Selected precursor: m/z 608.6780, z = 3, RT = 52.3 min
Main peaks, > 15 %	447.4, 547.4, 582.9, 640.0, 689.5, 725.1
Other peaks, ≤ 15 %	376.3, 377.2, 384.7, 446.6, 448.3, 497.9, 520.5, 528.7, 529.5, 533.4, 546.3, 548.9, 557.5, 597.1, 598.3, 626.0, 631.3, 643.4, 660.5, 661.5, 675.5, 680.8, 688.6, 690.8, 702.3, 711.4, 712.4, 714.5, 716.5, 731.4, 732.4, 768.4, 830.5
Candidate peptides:
- (+229.16)-HC(+57.02)ALGPEVANVAK(+229.16): secure
Elemental formula: C74[13C]8H136N20[15N]2O22S
Calculated monoisotopic mass: 1823.0129 Da
Share of listed intensity explained: 87%
Bonds covered: 8 of 12
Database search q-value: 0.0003
Taxon: Homo sapiens
Measured neutral mass: 1823.012 Da
Residues the ladder does not order: H1-L4, P6-E7
Labelled peaks: y1 at 376.3, y1 iso1 at 377.2, y2 at 447.4, y2 iso1 at 448.3, b7++ at 497.9, y3 at 546.3, b8++ at 547.4, b9++ at 582.9, b10++ at 640.0, y4-NH3 at 643.4, y4 at 660.5, y4 iso1 at 661.5, b11++ at 689.5, b4 at 711.4, b4 iso1 at 712.4, y5-NH3 at 714.5, b12++ at 725.1, y5 at 731.4, y5 iso1 at 732.4, b5 at 768.4, y6 at 830.5

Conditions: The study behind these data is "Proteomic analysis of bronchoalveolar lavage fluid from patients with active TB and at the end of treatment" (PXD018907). organism=Homo sapiens. Sample details: material: bronchoalveolar lavage fluid supernatant; mixed groups: active TB pretreatment and end of treatment in one TMT set; extract: albumin and IgG depleted, C18 StageTip fractionated peptides; fraction: fraction 5. Proteolysis was carried out with trypsin. For these measurements the instrument was Orbitrap Fusion Lumos and fragmentation was done by CID. Fragment masses are of low resolution, good to about 0.5 m/z.